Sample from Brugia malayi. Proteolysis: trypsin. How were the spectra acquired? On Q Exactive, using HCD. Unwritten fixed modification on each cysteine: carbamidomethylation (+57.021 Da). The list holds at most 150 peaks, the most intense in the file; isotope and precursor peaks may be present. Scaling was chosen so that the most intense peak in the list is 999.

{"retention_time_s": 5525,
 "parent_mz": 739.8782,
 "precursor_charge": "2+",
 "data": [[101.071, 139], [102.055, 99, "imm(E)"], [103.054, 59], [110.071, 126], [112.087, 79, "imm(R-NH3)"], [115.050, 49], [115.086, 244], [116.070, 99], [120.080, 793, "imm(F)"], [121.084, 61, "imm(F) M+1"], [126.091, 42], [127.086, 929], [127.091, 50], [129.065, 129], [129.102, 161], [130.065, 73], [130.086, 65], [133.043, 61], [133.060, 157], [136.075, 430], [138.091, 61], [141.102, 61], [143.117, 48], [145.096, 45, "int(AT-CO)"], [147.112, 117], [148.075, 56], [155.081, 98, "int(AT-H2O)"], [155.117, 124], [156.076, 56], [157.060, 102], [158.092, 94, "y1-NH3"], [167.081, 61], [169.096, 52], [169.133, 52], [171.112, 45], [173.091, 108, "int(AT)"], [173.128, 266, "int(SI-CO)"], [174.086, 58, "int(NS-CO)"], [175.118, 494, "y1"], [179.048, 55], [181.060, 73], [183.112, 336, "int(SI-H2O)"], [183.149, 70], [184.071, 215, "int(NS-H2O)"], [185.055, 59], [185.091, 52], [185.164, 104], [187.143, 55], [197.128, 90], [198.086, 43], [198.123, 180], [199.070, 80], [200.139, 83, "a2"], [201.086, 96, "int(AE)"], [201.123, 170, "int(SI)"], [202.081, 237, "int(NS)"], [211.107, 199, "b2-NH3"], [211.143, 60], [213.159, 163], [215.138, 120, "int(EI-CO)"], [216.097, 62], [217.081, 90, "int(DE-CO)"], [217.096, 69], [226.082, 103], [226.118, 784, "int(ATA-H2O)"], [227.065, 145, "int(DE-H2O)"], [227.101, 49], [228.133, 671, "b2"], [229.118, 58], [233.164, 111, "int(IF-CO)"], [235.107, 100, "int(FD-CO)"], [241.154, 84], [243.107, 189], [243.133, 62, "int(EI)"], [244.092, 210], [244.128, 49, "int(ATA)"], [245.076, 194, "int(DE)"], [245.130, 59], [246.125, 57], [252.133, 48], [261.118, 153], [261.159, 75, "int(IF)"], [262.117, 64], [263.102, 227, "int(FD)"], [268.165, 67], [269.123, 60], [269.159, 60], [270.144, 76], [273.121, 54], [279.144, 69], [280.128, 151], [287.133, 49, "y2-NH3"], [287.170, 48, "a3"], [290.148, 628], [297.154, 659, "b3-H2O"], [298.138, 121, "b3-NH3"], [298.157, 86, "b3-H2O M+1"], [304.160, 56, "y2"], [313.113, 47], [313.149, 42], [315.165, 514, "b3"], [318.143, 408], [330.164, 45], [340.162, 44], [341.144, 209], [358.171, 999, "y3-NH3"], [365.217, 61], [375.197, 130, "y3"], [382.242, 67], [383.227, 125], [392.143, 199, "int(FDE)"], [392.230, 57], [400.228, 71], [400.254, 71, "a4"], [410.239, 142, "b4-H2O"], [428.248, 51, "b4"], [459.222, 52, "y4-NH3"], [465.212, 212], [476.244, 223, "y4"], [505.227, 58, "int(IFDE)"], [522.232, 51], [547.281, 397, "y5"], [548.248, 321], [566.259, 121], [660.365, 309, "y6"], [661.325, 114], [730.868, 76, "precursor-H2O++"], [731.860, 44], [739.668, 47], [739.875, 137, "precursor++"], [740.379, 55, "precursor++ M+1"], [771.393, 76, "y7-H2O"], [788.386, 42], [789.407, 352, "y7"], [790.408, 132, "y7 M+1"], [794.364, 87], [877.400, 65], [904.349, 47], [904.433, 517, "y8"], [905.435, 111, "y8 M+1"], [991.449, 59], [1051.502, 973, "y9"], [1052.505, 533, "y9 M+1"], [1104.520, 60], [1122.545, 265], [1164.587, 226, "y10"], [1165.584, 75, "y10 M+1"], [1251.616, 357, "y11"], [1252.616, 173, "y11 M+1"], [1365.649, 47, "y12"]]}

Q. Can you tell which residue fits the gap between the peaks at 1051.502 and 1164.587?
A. A gap of 113.085 fits leucine or isoleucine (L/I), residue mass 113.084.

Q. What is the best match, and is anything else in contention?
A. INSIFDEIATAER
Match confidence: high
Not ruled out: none

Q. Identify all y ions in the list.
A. y1, y2, y3, y4, y5, y6, y7, y8, y9, y10, y11 and y12.